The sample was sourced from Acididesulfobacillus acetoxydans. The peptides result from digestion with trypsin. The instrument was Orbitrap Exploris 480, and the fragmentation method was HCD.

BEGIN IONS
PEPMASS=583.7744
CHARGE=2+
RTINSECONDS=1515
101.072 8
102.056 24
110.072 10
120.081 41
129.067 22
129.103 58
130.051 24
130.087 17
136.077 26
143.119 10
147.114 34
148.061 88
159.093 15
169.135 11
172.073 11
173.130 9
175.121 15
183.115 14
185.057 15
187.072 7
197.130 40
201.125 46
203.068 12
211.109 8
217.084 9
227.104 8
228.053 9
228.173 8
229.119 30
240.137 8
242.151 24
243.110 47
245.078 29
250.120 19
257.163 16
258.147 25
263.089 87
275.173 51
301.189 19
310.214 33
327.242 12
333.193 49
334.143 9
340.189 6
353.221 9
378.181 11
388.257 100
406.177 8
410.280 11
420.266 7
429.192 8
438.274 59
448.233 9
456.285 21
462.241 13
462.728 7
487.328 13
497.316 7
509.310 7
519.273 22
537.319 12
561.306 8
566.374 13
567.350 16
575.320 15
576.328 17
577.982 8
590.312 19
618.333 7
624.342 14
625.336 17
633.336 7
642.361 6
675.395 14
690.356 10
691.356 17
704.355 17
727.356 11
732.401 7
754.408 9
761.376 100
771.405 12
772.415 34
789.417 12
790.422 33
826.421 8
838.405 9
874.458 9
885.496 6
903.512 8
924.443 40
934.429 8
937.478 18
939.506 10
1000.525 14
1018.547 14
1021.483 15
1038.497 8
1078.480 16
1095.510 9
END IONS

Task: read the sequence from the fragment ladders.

With a charge of 2+, the precursor at m/z 583.7744 amounts to 1165.534 Da as a neutral molecule.

y ladder (C-terminus first), start = water + proton (19.018):
y1 147.114: +128.096 = K
y2 333.193: +186.079 = W
y3 519.273: +186.080 = W
y4 590.312: +71.039 = A
y5 704.355: +114.043 = N
y6 761.376: +57.021 = G
y7 924.443: +163.067 = Y
y9 1095.510: +171.067 = a mass that would fit G + N
What remains between the final y ion and the whole peptide (MH+)? 71.03 = A

b ladder as read from the N-terminus, with a proton (1.007) as the base:
b 129.067: +128.060 = a mass that would fit Q, or A + G
b 243.110: +114.043 = N
b 406.177: +163.067 = Y

The complement of y 1095.510 lies 57.03 from b 129.067: G

The assignment is AGNYGNAWWK, and calculation gives its mass as 1165.530 Da.

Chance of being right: 0.99
Ions assigned: a2 = 101.072, b2 = 129.067, y1-H2O = 129.103, y1-NH3 = 130.087, imm. Y = 136.077, y1 = 147.114, imm. W = 159.093, b3 = 243.110, y2 = 333.193, a4 = 378.181, b4 = 406.177, GNAW internal = 429.192, y7++ = 462.728, y3 = 519.273, y4 = 590.312, y5 = 704.355, y6 = 761.376, y7 = 924.443, y9-NH3 = 1078.480, y9 = 1095.510